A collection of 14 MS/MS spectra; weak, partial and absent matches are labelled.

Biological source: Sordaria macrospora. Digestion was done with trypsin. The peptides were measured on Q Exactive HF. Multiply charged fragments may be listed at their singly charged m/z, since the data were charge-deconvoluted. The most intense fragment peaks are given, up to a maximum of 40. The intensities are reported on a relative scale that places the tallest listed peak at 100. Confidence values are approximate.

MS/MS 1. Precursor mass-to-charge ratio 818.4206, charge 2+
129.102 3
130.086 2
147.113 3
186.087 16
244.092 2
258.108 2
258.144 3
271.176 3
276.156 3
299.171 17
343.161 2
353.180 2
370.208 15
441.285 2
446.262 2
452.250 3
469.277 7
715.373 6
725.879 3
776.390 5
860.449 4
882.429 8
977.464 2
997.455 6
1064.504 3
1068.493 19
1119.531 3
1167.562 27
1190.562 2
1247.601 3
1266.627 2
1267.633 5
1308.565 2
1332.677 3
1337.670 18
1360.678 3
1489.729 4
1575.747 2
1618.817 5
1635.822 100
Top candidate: ANIAVVADGASQAGLEK plus a sodium ion in place of a proton (+21.982 Da), site not determined - high, 90%
Taxon: Sordaria macrospora
Ions assigned:
129.102 → y1-H2O
130.086 → y1-NH3
147.113 → y1
186.087 → b2
258.144 → y2-H2O
271.176 → a3
276.156 → y2
299.171 → b3
353.180 → b4-NH3
370.208 → b4
441.285 → a5
446.262 → y4
452.250 → b5-NH3
469.277 → b5
725.879 → y15^2
776.390 → b8
860.449 → y9
997.455 → y10
1068.493 → y11
1119.531 → b12
1167.562 → y12
1247.601 → b14
1266.627 → y13
1337.670 → y14
1360.678 → b15
1489.729 → b16
1635.822 → parent

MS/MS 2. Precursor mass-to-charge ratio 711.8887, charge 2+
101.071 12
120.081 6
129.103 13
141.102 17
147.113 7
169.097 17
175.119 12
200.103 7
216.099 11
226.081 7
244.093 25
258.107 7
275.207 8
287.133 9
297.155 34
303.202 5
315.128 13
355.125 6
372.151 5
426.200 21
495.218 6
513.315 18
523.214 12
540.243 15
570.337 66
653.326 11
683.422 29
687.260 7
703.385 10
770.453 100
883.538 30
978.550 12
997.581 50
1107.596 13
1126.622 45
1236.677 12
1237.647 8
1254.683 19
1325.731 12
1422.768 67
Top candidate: PAQENISLGPQIR - very high, 99%
Elemental formula: C61H103N19O20; Taxon: Sordaria macrospora; Residues whose order the peaks leave open: P10-I12
Ions assigned:
101.071 → Q immonium
141.102 → a2
169.097 → b2
175.119 → y1
200.103 → internal-AQ
216.099 → internal-EN-CO
226.081 → internal-EN-H2O
244.093 → internal-EN
258.107 → internal-QE
297.155 → b3
372.151 → internal-QEN
426.200 → b4
513.315 → y4
523.214 → b5-NH3
540.243 → b5
570.337 → y5
653.326 → b6
683.422 → y6
770.453 → y7
883.538 → y8
997.581 → y9
1126.622 → y10
1236.677 → y11-H2O
1237.647 → y11-NH3
1254.683 → y11
1325.731 → y12
1422.768 → parent

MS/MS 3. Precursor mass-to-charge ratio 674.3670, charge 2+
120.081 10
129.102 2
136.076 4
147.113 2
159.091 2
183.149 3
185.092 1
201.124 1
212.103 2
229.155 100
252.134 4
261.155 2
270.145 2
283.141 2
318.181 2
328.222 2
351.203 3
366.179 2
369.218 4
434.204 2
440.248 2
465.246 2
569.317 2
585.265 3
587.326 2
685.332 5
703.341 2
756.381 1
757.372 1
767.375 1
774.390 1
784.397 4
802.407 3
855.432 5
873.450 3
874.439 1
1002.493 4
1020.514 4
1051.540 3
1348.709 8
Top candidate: VGYNPATVAFVPI - very high, 99%
Elemental formula: C65H98N14O17; Taxon: Sordaria macrospora; Termini: one end was not made by the enzyme; Residues whose order the peaks leave open: V1-N4, P5-T7, P12-I13
Ions assigned:
120.081 → F immonium
129.102 → a2
136.076 → Y immonium
201.124 → internal-TV
212.103 → internal-NP
229.155 → y2
252.134 → internal-PAT-H2O
270.145 → internal-PAT
283.141 → internal-NPA
318.181 → internal-VAF
328.222 → y3
434.204 → b4
440.248 → internal-PATVA
585.265 → b6-NH3
685.332 → b7-H2O
703.341 → b7
784.397 → b8-H2O
802.407 → b8
855.432 → b9-H2O
873.450 → b9
1020.514 → b10

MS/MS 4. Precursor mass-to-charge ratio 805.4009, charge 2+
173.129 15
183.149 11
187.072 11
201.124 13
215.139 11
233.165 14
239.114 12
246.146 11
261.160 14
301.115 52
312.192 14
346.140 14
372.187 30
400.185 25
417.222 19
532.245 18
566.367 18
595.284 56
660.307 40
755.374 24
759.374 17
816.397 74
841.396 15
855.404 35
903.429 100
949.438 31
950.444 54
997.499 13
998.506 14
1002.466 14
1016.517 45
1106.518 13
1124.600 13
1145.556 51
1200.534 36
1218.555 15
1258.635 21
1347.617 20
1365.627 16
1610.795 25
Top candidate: HTGPSPIPASAAGAYGR - very low, 35% or MASTSTTIRSHSSSR picked at isotope +1 - very low, 15%
Ions assigned (top candidate):
239.114 → b2
903.429 → y10-NH3
998.506 → b11-H2O
1016.517 → b11

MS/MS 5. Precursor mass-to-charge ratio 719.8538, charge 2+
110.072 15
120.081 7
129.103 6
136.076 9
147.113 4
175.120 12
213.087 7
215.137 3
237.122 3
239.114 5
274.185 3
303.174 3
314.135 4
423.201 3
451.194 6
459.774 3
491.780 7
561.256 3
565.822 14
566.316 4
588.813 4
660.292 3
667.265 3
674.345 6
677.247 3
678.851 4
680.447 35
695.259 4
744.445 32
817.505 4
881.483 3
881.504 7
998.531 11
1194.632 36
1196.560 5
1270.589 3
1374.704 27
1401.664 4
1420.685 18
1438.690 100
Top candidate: [+27.9949]-TDPDTHPM[+15.9949]LLVR - high, 85% or T[+27.9949]DPDTHPM[+15.9949]LLVR - very low, 5%
Elemental formula: C61H99N17O21S; Taxon: Sordaria macrospora; Residues whose order the peaks leave open: T1-D2, P3-D4, P7-L10
Ions assigned (top candidate):
110.072 → H immonium
175.120 → y1
274.185 → y2
314.135 → a3
451.194 → internal-PDTH
491.780 → y8^2
588.813 → y10-H2O^2
667.265 → a6
677.247 → b6-H2O
680.447 → y6-CH4SO
695.259 → b6
744.445 → y6
817.505 → y7-CH4SO
881.504 → y7
1194.632 → y10

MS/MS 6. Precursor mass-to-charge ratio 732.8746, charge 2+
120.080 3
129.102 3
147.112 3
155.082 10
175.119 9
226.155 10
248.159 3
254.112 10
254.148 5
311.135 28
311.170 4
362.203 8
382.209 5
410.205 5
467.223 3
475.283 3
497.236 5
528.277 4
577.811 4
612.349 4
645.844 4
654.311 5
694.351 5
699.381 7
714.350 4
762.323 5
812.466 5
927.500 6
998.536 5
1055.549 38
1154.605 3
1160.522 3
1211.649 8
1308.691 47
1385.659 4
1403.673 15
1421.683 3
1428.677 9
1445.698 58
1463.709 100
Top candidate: [+27.9949]-GAPGVGADLSHINTK - high, 85%
Elemental formula: C62H101N19O22; Taxon: Sordaria macrospora; Residues whose order the peaks leave open: G1-A2
Ions assigned:
129.102 → y1-H2O
147.112 → y1
155.082 → internal-PG
248.159 → y2
254.112 → b3
254.148 → internal-PGV
311.135 → b4
311.170 → internal-PGVG
362.203 → y3
382.209 → a5
410.205 → b5
467.223 → b6
475.283 → y4
497.236 → internal-PGVGAD
528.277 → y10^2
577.811 → y11^2
612.349 → y5
645.844 → y13-H2O^2
699.381 → y6
812.466 → y7
927.500 → y8
998.536 → y9
1055.549 → y10
1154.605 → y11
1211.649 → y12
1308.691 → y13

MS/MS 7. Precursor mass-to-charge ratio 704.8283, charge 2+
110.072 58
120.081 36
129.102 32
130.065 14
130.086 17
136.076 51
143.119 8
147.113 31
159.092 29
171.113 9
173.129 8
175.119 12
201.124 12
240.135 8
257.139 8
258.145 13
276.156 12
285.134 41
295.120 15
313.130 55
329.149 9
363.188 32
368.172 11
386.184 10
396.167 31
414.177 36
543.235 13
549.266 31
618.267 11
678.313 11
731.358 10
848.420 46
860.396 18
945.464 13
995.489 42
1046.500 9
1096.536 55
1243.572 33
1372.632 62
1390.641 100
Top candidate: [+27.9949]-FHTFGLEWSEK - high, 85%
Elemental formula: C67H89N15O19; Taxon: Sordaria macrospora; Residues whose order the peaks leave open: F1-H2
Ions assigned:
110.072 → H immonium
120.081 → F immonium
129.102 → y1-H2O
130.086 → y1-NH3
143.119 → internal-GL-CO
147.113 → y1
159.092 → W immonium
171.113 → internal-GL
258.145 → y2-H2O
276.156 → y2
285.134 → a2
295.120 → b2-H2O
313.130 → b2
363.188 → y3
386.184 → a3
396.167 → b3-H2O
414.177 → b3
543.235 → b4-H2O
549.266 → y4
618.267 → b5
678.313 → y5
731.358 → b6
848.420 → y7
860.396 → b7
995.489 → y8
1096.536 → y9

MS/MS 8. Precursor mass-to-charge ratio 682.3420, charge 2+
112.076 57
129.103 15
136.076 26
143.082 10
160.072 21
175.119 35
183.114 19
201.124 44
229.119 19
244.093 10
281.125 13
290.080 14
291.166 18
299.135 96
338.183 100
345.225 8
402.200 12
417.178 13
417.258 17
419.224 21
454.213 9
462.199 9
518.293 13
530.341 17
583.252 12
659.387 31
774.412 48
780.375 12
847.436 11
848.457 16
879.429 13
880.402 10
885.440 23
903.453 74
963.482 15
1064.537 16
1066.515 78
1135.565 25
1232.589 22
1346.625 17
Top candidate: GVGGGLGSTC[+57.0215]GLGSGK - low, 60%
Ions assigned:
129.103 → a2
291.166 → y3
518.293 → y6

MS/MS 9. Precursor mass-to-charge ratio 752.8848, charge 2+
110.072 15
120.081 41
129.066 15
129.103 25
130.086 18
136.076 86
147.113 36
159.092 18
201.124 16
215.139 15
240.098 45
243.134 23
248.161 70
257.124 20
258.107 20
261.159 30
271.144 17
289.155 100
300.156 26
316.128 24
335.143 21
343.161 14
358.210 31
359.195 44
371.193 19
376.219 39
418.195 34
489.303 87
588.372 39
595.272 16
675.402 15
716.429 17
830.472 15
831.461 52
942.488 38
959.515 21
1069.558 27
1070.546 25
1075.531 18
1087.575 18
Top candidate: [+27.9949]-FLEQQNQVLETK - high, 85%
Elemental formula: C66H105N17O23; Residues whose order the peaks leave open: F1-L2, N6-E10
Ions assigned:
120.081 → F immonium
129.103 → y1-H2O
130.086 → y1-NH3
147.113 → y1
215.139 → internal-LE-CO
240.098 → internal-EQ-H2O
243.134 → internal-LE
248.161 → y2
257.124 → internal-QQ
258.107 → internal-EQ
261.159 → a2
271.144 → b2-H2O
289.155 → b2
359.195 → y3-H2O
371.193 → internal-LEQ
418.195 → b3
831.461 → y7
942.488 → y8-NH3
959.515 → y8
1069.558 → y9-H2O
1070.546 → y9-NH3
1087.575 → y9

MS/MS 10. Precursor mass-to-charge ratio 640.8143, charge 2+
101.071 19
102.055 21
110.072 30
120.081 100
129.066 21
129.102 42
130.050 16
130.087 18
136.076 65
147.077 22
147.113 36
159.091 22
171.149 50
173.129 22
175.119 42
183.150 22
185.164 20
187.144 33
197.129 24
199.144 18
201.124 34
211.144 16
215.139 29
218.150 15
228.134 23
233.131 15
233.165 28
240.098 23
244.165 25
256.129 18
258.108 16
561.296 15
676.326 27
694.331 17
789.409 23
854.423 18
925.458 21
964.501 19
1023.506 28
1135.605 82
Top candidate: EQSFLDS[+27.9949]IASR - low, 45% or EQSFLDSIAS[+27.9949]R - low, 40%
Taxon: Sordaria macrospora
Ions assigned (top candidate):
101.071 → Q immonium
102.055 → a1
120.081 → F immonium
175.119 → y1
240.098 → b2-H2O
258.108 → b2
561.296 → y5
676.326 → y6
789.409 → y7
1023.506 → y9

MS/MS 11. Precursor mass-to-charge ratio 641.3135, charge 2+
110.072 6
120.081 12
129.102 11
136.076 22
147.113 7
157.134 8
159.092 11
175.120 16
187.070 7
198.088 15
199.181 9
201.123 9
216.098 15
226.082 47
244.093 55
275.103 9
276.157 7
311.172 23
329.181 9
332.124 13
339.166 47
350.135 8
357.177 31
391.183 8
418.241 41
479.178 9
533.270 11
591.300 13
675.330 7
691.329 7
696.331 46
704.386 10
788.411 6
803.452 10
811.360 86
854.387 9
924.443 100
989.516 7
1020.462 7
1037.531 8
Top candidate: [+27.9949]-YTGEVLTVDEK - high, 85%
Elemental formula: C56H88N12O22; Taxon: Sordaria macrospora; Residues whose order the peaks leave open: Y1-T2, T7-V8
Ions assigned:
129.102 → y1-H2O
136.076 → Y immonium
147.113 → y1
275.103 → b2-H2O
276.157 → y2
332.124 → b3-H2O
350.135 → b3
391.183 → y3
479.178 → b4
591.300 → y5
691.329 → b6
704.386 → y6
803.452 → y7
989.516 → y9

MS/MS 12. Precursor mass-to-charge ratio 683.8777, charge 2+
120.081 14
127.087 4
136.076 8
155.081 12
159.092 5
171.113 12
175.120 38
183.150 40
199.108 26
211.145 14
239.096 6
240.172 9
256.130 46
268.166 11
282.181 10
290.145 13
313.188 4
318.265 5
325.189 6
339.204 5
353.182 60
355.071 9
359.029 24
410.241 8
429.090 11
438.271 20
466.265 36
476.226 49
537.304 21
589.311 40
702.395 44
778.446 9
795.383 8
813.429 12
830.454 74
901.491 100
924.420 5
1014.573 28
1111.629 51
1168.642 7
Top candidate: [+27.9949]-GLGPLAQLIWDR - high, 90%
Elemental formula: C63H99N17O17; Taxon: Sordaria macrospora; Residues whose order the peaks leave open: G1-L2
Ions assigned:
127.087 → internal-GP-CO
155.081 → internal-GP
159.092 → W immonium
171.113 → a2
175.120 → y1
183.150 → internal-PL-CO
199.108 → b2
211.145 → internal-PL
256.130 → b3
268.166 → internal-LGP
282.181 → internal-PLA
290.145 → y2
313.188 → internal-LAQ
325.189 → a4
339.204 → internal-GPLA
353.182 → b4
410.241 → internal-PLAQ
438.271 → a5
466.265 → b5
476.226 → y3
537.304 → b6
589.311 → y4
702.395 → y5
778.446 → b8
813.429 → y6-NH3
830.454 → y6
901.491 → y7
1014.573 → y8
1111.629 → y9
1168.642 → y10

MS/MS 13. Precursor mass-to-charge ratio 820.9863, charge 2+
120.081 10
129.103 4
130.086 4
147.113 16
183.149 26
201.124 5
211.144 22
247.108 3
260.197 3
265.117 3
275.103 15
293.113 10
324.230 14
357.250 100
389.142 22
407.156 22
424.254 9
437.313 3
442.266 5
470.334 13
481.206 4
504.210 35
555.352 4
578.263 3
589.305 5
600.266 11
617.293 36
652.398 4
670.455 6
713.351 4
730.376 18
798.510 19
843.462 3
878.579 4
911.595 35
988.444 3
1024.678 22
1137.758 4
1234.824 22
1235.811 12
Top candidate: [+27.9949]-YTNPLLIQSIIPLK - high, 90%
Elemental formula: C78H129N17O21; Taxon: Sordaria macrospora; Residues whose order the peaks leave open: Y1-T2, S9-I10
Ions assigned:
129.103 → y1-H2O
130.086 → y1-NH3
147.113 → y1
183.149 → internal-PL-CO
201.124 → internal-SI
211.144 → internal-PL
260.197 → y2
265.117 → a2
275.103 → b2-H2O
293.113 → b2
324.230 → internal-PLL
357.250 → y3
389.142 → b3-H2O
407.156 → b3
437.313 → internal-PLLI
442.266 → internal-LIQS
470.334 → y4
504.210 → b4
600.266 → b5-NH3
617.293 → b5
670.455 → y6
713.351 → b6-NH3
730.376 → b6
798.510 → y7
843.462 → b7
911.595 → y8
1024.678 → y9
1137.758 → y10
1234.824 → y11

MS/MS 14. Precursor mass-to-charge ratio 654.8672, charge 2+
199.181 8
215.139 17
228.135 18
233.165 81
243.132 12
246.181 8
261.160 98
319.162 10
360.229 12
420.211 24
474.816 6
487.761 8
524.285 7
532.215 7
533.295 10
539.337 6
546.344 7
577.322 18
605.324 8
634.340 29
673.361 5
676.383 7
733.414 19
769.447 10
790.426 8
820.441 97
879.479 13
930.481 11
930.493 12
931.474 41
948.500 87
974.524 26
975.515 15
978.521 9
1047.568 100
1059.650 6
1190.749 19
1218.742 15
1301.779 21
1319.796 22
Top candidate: FLVQSVTITGDK picked at isotope +1 - very high, 99%
Elemental formula: C59H98N14O19; Taxon: Sordaria macrospora; Residues whose order the peaks leave open: F1-L2, G10-K12
Ions assigned:
215.139 → internal-TI
228.135 → internal-VQ
233.165 → a2
261.160 → b2
319.162 → y3
360.229 → b3
420.211 → y4
524.285 → y10^2
533.295 → y5
634.340 → y6
733.414 → y7
820.441 → y8
930.493 → y9-H2O
931.474 → y9-NH3
948.500 → y9
1047.568 → y10